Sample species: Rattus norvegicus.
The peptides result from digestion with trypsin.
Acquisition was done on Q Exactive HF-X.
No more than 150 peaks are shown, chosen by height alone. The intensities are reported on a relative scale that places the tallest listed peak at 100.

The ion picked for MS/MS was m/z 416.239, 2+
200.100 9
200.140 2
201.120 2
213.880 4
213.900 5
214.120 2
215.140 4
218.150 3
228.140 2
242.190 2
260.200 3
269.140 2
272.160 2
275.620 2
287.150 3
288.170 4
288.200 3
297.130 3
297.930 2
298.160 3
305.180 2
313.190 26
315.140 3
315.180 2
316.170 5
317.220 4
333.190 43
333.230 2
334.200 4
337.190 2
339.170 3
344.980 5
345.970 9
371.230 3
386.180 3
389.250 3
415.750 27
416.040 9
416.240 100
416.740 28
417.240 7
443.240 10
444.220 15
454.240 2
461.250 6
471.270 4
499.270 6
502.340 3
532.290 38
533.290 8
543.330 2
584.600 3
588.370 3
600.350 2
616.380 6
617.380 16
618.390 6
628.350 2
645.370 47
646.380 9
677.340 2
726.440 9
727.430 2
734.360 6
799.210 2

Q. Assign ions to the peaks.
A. 333.190 y2 | 461.250 y3 | 532.290 y4 | 645.370 y5 | 371.230 b4 | 315.180 y2-18 | 316.170 y2-17 | 443.240 y3-18 | 444.220 y3-17 | 628.350 y5-17 | 416.240 precursor(2+) | 386.180 internal AQW | 416.740 precursor(2+) 13C | 417.240 precursor(2+) 13C2 | 533.290 y4 13C

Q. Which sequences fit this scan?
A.
  SVIAQWK, almost certain, 98%

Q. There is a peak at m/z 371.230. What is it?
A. m/z 371.230: b4, the first 4 residues (SVIA), charge 1+.